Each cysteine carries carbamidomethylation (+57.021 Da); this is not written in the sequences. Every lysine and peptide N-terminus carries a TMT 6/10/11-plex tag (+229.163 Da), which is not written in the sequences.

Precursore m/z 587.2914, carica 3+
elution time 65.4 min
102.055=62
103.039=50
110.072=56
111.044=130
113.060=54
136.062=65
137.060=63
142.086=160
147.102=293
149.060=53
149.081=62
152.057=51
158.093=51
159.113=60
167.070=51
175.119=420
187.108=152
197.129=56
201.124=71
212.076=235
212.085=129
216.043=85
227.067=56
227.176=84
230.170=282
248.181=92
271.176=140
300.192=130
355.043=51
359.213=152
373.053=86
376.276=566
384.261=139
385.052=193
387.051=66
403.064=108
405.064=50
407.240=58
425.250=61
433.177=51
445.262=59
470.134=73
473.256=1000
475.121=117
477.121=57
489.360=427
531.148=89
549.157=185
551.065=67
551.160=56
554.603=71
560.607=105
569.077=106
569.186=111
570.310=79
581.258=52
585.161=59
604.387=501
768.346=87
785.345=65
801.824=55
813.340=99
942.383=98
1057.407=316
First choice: ENPY[Phospho]EDVDLK [high]
Molecular formula: C69[13C]8H121N14[15N]2O28P | Error: +2.3 ppm | Intensity explained: 45% | Bond coverage: 9 of 9 | Order not shown by the fragments: none
Identified fragments: 102.055: imm E, 216.043: imm Y(ph), 230.170: whole tag, 359.213: b1, 376.276: y1, 445.262: a2, 470.134: int(PY[Phospho]E), 473.256: b2, 489.360: y2, 570.310: b3, 585.161: int(PY[Phospho]ED), 604.387: y3, 785.345: a4, 813.340: b4, 942.383: b5, 1057.407: b6

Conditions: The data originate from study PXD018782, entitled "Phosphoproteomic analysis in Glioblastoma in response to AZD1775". Species sampled: Homo sapiens. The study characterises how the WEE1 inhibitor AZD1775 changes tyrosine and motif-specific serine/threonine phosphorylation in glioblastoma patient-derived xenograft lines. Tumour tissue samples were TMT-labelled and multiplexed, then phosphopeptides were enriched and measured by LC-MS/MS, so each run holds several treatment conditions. Recorded for this sample: strain: patient-derived xenograft line GBM22; material: glioblastoma xenograft tumour tissue; health: glioblastoma; method: TMT6plex labelling. Proteins were proteolysed with trypsin. Precursors were fragmented using HCD.